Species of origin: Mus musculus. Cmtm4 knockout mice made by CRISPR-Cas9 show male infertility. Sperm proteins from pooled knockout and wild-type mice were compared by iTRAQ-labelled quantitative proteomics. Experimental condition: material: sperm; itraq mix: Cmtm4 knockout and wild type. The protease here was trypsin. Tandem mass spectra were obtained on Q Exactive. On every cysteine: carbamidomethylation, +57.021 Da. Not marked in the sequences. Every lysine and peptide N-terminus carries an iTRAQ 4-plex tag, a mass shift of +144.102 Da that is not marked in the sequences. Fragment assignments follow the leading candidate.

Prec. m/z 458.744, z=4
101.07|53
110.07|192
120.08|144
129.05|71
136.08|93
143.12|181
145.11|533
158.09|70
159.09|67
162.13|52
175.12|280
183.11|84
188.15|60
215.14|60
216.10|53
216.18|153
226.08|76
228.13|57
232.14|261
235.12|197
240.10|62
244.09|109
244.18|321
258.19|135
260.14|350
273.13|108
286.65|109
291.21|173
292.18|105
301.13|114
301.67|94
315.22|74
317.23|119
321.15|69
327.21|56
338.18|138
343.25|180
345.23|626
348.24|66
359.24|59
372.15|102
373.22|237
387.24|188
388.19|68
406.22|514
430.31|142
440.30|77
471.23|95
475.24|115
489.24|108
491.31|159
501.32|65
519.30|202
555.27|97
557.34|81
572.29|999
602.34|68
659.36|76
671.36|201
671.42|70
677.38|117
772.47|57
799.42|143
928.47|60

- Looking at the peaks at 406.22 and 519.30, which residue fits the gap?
  The gap is 113.08, which matches leucine or isoleucine (L/I), residue mass 113.08.

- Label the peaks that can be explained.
  Imm-Q (101.07), Imm-H (110.07), Imm-F (120.08), Imm-Y (136.08), intact tag (145.11), y1-NH3 (158.09), y1 (175.12), int. LT (215.14), int. NE-CO (216.10), int. NE-H2O (226.08), int. NL (228.13), int. PH (235.12), int. NE (244.09), int. HY-CO (273.13), y4++ (286.65), b1 (292.18), int. HY (301.13), y2-NH3 (321.15), y2 (338.18), int. NEQ (372.15), b2 (406.22), y3 (475.24), a3 (491.31), b3 (519.30), y4-NH3 (555.27), y4 (572.29), b4-H2O (602.34), b5-H2O (659.36), y5 (671.36), b5 (677.38), y6 (799.42), y7 (928.47)

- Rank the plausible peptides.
  FNLTGLNEQVPHYR
Confidence in the match: confident